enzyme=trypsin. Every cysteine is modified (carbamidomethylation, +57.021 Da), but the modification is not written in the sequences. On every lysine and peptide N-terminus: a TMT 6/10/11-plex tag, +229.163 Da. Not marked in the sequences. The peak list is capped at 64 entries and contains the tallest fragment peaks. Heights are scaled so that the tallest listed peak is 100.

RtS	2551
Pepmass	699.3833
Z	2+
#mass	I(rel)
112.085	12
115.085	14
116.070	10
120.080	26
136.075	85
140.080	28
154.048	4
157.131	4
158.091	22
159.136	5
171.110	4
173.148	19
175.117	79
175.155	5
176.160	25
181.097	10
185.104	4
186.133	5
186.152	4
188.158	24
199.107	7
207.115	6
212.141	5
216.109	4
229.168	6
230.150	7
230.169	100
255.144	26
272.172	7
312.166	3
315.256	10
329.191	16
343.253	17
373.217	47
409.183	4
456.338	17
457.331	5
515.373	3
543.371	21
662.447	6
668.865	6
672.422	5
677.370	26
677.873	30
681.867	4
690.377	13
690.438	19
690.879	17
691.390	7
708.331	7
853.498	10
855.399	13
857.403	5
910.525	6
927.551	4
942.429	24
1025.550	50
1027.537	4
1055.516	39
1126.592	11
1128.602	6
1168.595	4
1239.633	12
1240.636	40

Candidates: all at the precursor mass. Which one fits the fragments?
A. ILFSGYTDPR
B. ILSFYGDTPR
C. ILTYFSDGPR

B. Matched b and y ions per candidate: 10 for A, 15 for B and 8 for C.

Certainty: secure, 99%
Peak assignments: 175.12 y1, 272.17 y2, 373.22 y3, 708.33 y6, 855.40 y7, 942.43 y8, 1055.52 y9, 343.25 b1, 456.34 b2, 543.37 b3, 690.44 b4, 853.50 b5, 910.53 b6, 1025.55 b7, 1126.59 b8, 158.09 y1-NH3, 255.14 y2-NH3, 672.42 b4-H2O, 315.26 a1, 515.37 a3, 662.45 a4, 690.38 prec-H2O++, 690.88 prec-NH3++, 181.10 TP-H2O internal, 199.11 TP internal, 120.08 imm. F, 136.08 imm. Y, 230.17 cleaved tag